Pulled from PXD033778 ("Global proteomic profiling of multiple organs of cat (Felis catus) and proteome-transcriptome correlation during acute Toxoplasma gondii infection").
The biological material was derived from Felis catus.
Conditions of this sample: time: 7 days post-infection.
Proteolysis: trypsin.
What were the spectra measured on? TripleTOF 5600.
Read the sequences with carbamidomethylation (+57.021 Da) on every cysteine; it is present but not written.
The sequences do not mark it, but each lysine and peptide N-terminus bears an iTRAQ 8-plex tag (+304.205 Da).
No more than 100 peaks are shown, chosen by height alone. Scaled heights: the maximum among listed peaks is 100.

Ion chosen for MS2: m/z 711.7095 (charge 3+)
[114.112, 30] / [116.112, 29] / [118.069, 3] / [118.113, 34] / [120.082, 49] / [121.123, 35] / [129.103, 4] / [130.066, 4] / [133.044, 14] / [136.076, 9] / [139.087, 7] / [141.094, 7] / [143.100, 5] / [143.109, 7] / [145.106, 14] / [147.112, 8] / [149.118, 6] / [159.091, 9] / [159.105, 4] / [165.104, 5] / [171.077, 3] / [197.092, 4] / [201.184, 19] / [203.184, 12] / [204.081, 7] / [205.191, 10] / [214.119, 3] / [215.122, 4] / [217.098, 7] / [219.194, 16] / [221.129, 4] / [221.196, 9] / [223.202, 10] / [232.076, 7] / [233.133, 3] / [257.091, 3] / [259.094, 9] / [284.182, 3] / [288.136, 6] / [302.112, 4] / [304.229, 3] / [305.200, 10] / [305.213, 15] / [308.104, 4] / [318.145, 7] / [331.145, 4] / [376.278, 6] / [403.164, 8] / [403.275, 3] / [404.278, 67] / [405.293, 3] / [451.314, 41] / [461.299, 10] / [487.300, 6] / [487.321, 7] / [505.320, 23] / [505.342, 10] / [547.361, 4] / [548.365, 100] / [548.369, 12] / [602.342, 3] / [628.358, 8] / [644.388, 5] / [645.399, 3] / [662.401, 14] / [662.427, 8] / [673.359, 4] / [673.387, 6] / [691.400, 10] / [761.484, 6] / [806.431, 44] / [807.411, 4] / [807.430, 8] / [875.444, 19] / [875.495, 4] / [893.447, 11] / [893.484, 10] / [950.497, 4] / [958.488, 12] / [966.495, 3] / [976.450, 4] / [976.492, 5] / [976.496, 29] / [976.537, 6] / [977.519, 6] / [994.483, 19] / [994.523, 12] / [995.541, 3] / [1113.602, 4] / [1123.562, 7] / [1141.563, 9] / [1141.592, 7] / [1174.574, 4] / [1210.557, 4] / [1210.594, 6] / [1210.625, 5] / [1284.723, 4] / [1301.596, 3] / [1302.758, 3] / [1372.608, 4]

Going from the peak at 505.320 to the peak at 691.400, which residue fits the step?
Taking the difference yields 186.080, in agreement with tryptophan (W), residue mass 186.079.

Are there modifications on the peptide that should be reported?
No modifications to list.

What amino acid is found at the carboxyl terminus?
Lysine, K.

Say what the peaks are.
451.314 y1 +K | 548.369 y2 +P | 662.401 y3 +N | 761.484 y4 +V | 404.278 b1 +V | 505.320 b2 +T | 691.400 b3 +W | 806.431 b4 +D | 893.484 b5 +S | 994.523 b6 +T | 1141.592 b7 +F | 1301.596 b8 +C | 487.321 b2-H2O | 673.387 b3-H2O | 875.444 b5-H2O | 976.496 b6-H2O | 1123.562 b7-H2O | 376.278 a1 | 159.091 imm(W) | 305.213 intact tag | 114.112 tag reporter | 116.112 tag reporter | 118.113 tag reporter | 121.123 tag reporter | 807.430 b4 M+1

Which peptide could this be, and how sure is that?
{"VTWDSTFCAVNPK": "confident"}

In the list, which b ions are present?
b1, b2, b3, b4, b5, b6, b7 and b8.